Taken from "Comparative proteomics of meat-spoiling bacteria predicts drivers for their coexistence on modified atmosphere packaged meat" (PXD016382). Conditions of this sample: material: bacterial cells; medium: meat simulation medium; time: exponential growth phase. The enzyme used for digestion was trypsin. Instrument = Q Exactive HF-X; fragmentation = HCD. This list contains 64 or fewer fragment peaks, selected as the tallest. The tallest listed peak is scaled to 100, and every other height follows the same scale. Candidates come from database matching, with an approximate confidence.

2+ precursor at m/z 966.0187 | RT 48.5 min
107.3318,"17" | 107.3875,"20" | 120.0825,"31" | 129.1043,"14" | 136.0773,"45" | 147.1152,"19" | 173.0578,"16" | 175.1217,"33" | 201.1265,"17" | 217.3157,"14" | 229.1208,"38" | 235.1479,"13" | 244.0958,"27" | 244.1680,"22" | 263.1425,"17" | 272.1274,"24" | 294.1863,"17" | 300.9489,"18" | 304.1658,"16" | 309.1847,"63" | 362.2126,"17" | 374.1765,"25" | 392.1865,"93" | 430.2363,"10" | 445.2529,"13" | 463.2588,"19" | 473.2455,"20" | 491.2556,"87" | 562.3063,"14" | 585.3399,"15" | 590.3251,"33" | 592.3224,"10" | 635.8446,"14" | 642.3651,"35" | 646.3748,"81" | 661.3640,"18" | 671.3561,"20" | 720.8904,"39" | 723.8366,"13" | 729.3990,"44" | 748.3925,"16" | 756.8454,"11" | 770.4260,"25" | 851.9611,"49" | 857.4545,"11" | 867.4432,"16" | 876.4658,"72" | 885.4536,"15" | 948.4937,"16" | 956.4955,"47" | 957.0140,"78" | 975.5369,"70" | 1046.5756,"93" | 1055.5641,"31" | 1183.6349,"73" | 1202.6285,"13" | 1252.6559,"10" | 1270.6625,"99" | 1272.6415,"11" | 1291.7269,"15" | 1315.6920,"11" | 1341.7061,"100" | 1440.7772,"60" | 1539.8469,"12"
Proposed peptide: EVYVVASHAVFSGPAIER
Reliability: 99%
Not ruled out: none found
Bonds covered: 14 of 17
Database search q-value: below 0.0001
Fragment assignments: 120.0825 imm. F; 136.0773 imm. Y; 175.1217 y1; 201.1265 a2; 229.1208 b2; 235.1479 internal VY-CO; 263.1425 internal VY; 304.1658 y2; 362.2126 internal VYV; 374.1765 b3-H2O; 392.1865 b3; 463.2588 a4; 473.2455 b4-H2O; 491.2556 b4; 585.3399 y5; 590.3251 b5; 592.3224 y11 2+; 642.3651 y6; 661.3640 b6; 671.3561 y13 2+; 720.8904 y14 2+; 729.3990 y7; 748.3925 b7; 770.4260 y15 2+; 851.9611 y16 2+; 867.4432 b8-H2O; 876.4658 y8; 885.4536 b8; 956.4955 b9; 957.0140 precursor-H2O 2+; 975.5369 y9; 1046.5756 y10; 1055.5641 b10; 1183.6349 y11; 1202.6285 b11; 1252.6559 y12-H2O; 1270.6625 y12; 1341.7061 y13; 1440.7772 y14; 1539.8469 y15